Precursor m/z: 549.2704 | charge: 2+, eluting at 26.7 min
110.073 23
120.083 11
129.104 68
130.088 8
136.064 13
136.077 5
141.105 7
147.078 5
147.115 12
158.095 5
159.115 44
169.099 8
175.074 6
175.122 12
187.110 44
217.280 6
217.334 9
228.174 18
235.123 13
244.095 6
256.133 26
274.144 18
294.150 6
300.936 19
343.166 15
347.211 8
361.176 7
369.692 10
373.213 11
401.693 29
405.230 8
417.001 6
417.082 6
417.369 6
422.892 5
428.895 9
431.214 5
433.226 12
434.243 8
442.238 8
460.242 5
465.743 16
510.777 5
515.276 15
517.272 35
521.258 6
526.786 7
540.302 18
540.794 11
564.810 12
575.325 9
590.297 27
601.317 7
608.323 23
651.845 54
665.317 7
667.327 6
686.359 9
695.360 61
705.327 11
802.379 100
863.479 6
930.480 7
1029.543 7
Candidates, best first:
- [Gln->pyro-Glu]-QALHAYHM[Oxidation]K, probability 99%
PTMs: cyclisation to pyroglutamate on the N-terminus and oxidation on M8; Chemical formula: C49H72N14O13S; Calculated mass: 1096.5124 Da; Explained intensity: 34%; Backbone bonds with an ion: 5 of 8; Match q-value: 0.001; Measured neutral mass: 1096.526 Da; Order not fixed by the main ion series: Q1-L3, A5-Y6
Interpreted peaks:
mz,ion
147.115,y_1
294.150,y_2
431.214,y_3
665.317,y_5
802.379,y_6
401.693,y_6^2+
433.226,b_4
667.327,b_6
129.104,y_1-H2O
130.088,y_1-NH3
601.317,y_5-CH4SO
369.692,y_6-CH4SO^2+
405.230,a_4
517.272,parent-CH4SO^2+
110.073,imm. H
136.077,imm. Y

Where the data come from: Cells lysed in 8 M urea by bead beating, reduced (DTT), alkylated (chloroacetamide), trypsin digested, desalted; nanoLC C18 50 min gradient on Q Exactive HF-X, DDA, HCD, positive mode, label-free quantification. Recorded for this sample: material: bacterial cells; medium: meat simulation medium; time: exponential growth phase. The proteins had been digested by trypsin. Fragmentation by HCD; spectra measured on Q Exactive HF-X.